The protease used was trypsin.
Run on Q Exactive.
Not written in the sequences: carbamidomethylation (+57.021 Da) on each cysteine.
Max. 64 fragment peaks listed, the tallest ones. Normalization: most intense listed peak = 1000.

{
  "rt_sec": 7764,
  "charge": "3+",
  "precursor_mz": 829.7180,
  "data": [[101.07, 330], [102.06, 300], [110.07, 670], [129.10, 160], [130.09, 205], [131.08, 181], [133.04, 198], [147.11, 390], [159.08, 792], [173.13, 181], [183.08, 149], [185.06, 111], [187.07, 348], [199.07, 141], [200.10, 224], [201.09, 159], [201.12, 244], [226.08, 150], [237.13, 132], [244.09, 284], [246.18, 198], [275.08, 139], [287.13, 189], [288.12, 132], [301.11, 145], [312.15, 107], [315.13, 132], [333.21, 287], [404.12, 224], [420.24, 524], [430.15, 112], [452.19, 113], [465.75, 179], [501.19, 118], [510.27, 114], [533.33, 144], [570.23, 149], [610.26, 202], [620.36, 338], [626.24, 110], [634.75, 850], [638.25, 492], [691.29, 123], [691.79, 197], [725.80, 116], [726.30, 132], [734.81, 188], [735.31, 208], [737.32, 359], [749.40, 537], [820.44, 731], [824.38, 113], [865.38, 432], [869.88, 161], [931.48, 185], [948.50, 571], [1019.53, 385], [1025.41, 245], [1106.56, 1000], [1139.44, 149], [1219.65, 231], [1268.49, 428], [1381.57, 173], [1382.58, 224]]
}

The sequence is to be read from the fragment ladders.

The precursor at m/z 829.7180, charge 3+, has a neutral mass of 2486.132 Da.

Reading from the C-terminal end, the y series starts at water plus a proton (19.018):
y1 147.11: +128.09 = K
y2 246.18: +99.07 = V
y3 333.21: +87.03 = S
y4 420.24: +87.03 = S
y5 533.33: +113.09 = L/I
y6 620.36: +87.03 = S
y7 749.40: +129.04 = E
y8 820.44: +71.04 = A
y9 948.50: +128.06 = Q
y10 1019.53: +71.03 = A
y11 1106.56: +87.03 = S
y12 1219.65: +113.09 = L/I
The whole peptide (MH+) lies 1267.49 above the last y ion, matching a gap, not read here

b ions: N-terminus first, starting mass one proton (1.007):
b 187.07: +186.06 = a gap, perhaps W, or A + D, or E + G
b 301.11: +114.04 = N
b 430.15: +129.04 = E
b 501.19: +71.04 = A
b 638.25: +137.06 = H
b 737.32: +99.07 = V
b 865.38: +128.06 = Q
b 1025.41: +160.03 = C(+57.02)
b 1139.44: +114.03 = N
b 1268.49: +129.05 = E
b 1381.57: +113.08 = L/I

Partial sequence: (186.06 Da)NEAHVQCNELSAQAESLSSVK. L stands for leucine or isoleucine, which have the same mass.

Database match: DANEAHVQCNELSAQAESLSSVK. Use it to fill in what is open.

DA accounts for the 186.06 gap (calc. 186.064).
Peptide mass: 2486.134 Da (calculated).

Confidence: 99%
Fragment ions:
mz,ion
101.07,immonium Q
102.06,immonium E
110.07,immonium H
129.10,y1-H2O+
130.09,y1-NH3+
133.04,immonium C(cam)
147.11,y1+
159.08,a2+
173.13,int. LS-CO
183.08,int. EA-H2O
187.07,b2+
200.10,int. AQ
201.09,int. EA
201.12,int. LS
226.08,int. NE-H2O
237.13,int. HV
244.09,int. NE
246.18,y2+
275.08,int. CN
287.13,int. SAQ
288.12,int. AES
301.11,b3+
315.13,int. ANE
333.21,y3+
404.12,int. CNE
420.24,y4+
430.15,b4+
452.19,int. NEAH
465.75,y9-H2O++
501.19,b5+
510.27,y10++
533.33,y5+
570.23,b10++
610.26,a6+
620.36,y6+
626.24,b11-NH3++
634.75,b11++
638.25,b6+
691.29,b12++
691.79,b12++ iso1
725.80,b13-H2O++
726.30,b13-NH3++
734.81,b13++
735.31,b13++ iso1
737.32,b7+
749.40,y7+
820.44,y8+
865.38,b8+
869.88,b16++
931.48,y9-NH3+
948.50,y9+
1019.53,y10+
1025.41,b9+
1106.56,y11+
1139.44,b10+
1219.65,y12+
1268.49,b11+
1381.57,b12+
1382.58,b12+ iso1